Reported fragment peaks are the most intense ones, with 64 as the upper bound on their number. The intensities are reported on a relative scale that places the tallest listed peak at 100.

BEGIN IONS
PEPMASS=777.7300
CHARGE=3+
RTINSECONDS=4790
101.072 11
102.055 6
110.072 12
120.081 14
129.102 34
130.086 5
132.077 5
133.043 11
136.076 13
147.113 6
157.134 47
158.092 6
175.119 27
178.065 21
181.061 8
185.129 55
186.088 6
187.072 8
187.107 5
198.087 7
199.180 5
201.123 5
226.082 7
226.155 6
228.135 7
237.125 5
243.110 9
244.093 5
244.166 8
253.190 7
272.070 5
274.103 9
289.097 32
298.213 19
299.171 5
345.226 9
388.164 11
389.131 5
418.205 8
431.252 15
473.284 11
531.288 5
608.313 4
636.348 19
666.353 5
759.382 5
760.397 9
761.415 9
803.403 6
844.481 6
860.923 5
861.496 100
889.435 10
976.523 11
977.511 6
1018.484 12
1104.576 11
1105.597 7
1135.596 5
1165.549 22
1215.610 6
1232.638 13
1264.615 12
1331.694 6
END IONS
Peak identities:
imm Q: 101.072
imm E: 102.055
imm Y: 136.076
a2: 157.134
y1-NH3: 158.092
y1: 175.119
b2: 185.129
AN internal: 186.088
GE internal: 187.072
PK internal: 226.155
VQ internal: 228.135
NQ internal: 243.110
QD internal: 244.093
SGE internal: 274.103
b3: 298.213
LAN internal: 299.171
y3: 345.226
DSGE internal: 389.131
y7++: 431.252
y4: 473.284
y10-NH3++: 608.313
y5: 636.348
y11++: 666.353
y7: 861.496
y8: 976.523
y9: 1104.576
y10-NH3: 1215.610
y10: 1232.638
ID: ALLANQDSGEVQQDPKYQGLR picked at isotope +1 - 90%
Elemental formula: C99H160N30O35
Calculated mass: 2329.1662 Da
Protein match: Serine--tRNA ligase, mitochondrial (SARS2, Q9NP81)
Measured neutral mass: 2330.168 Da (M+1 peak)
Residues the ladder does not order: A1-L2, A4-E10, P15-K16, G19-L20

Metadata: The sample under study is from Homo sapiens. The sample: material: peripheral blood mononuclear cells; treatment: inflammatory stimulation; extract: cytoplasmic protein fraction; method: Q Exactive, shotgun LC-MS/MS. Proteins were proteolysed with trypsin. Precursors were fragmented using HCD.